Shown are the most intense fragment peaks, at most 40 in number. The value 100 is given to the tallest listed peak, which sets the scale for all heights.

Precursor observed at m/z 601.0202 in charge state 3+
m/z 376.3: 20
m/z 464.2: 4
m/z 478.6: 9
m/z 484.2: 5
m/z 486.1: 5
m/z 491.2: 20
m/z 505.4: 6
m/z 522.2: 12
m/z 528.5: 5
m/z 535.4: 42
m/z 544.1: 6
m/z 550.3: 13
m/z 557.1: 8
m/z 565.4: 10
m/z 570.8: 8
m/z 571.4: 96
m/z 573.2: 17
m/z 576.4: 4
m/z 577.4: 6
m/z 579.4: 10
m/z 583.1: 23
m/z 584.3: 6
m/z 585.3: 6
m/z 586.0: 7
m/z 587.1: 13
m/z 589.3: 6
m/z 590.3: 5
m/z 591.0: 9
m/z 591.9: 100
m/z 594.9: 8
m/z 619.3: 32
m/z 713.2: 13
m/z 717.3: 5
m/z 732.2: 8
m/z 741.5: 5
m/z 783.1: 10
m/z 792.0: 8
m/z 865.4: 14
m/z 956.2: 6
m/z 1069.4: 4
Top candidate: (tmt)-DN(deam)ALLAQLIQDK(tmt) - high, 90%; else (tmt)-DNALLAQ(deam)LIQDK(tmt) - very low, 5%
The fragments leave the site open.
Calculated mass: 1800.0399 Da | Explained intensity: 44% | Backbone bonds with an ion: 5 of 11 | Source protein: Syntaxin-binding protein 1 (Stxbp1, O08599) | Organism: Mus musculus | Residues the ladder does not order: D1-L4, L5-L8
Ion assignments for the first candidate:
y1: 376.3
y2: 491.2
y3: 619.3
y8++: 579.4
b8: 1069.4
b8++: 535.4
b9++: 591.9
b11++: 713.2
b9-H2O++: 583.1

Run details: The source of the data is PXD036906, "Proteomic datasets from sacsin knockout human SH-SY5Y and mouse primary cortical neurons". This sample is of Mus musculus origin. Protease for the digest: trypsin. Note that fragmentation was by CID. Expect fragment mass errors of up to 0.5 m/z.